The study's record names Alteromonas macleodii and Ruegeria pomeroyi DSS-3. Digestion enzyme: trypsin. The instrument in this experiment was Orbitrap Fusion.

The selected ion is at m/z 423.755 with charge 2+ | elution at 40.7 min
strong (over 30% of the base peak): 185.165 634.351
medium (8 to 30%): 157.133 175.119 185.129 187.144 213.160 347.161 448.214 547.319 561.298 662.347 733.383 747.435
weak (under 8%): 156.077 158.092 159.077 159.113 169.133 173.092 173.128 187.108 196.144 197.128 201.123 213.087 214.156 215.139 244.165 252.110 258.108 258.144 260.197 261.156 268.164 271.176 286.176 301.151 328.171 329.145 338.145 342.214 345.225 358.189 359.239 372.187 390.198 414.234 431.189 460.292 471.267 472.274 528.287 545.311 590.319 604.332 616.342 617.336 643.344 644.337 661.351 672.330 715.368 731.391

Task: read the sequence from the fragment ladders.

The precursor sits at m/z 423.755 with charge 2+, so the neutral mass is 845.495 Da.

y series, reading in from the C-terminus, initial value water plus a proton (19.018):
y1 175.119: +156.101 = R
y3 359.239: +184.120 = possibly A + L/I
y4 460.292: +101.053 = T
y5 547.319: +87.027 = S
y6 634.351: +87.032 = S
y7 747.435: +113.084 = L/I
Beyond the last y ion, up to the whole peptide (MH+): 99.07 = V

Sequence with mass gaps: VLSST[184.120]R. Mass does not tell L from I, so L stands for either.

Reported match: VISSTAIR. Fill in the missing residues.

Gap 184.120 -> AI (184.121)
Total: 845.497 Da calculated, 845.495 Da from the precursor.

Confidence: 0.99
Ion assignments:
y1+: 175.119
y3+: 359.239
y4+: 460.292
y5+: 547.319
y6+: 634.351
y7+: 747.435
b2+: 213.160
y1-NH3+: 158.092
y2-NH3+: 271.176
y3-NH3+: 342.214
y6-H2O+: 616.342
a2+: 185.165
int. AI-CO: 157.133
int. TA: 173.092
int. IS-CO: 173.128
int. AI: 185.129
int. IS: 201.123
int. TAI-H2O: 268.164
int. TAI: 286.176